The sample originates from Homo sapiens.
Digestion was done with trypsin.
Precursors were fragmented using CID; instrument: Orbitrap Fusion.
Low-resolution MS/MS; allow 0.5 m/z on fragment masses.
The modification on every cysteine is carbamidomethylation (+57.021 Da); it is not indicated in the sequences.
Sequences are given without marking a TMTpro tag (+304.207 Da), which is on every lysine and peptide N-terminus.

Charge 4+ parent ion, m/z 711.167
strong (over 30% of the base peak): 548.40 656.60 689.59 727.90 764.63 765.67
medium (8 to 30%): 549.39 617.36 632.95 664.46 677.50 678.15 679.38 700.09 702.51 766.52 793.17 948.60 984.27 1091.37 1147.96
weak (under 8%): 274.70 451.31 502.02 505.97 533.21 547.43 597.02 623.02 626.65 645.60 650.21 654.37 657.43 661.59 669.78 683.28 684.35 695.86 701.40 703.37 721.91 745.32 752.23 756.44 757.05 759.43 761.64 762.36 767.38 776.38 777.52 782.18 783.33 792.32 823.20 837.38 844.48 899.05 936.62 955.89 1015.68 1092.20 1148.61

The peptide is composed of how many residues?
Residue count: 19.

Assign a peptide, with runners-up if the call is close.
{"FSVSGLKAEGPDVAVDLPK": "almost certain, 99%"}

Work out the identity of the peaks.
451.31: y1, 548.40: y2, 661.59: y3, 776.38: y4, 664.46: b7^2+, 700.09: b8^2+, 764.63: b9^2+, 793.17: b10^2+, 899.05: b12^2+, 948.60: b13^2+, 984.27: b14^2+, 1091.37: b16^2+, 1147.96: b17^2+, 759.43: y4-17, 549.39: y2 isotope, 777.52: y4 isotope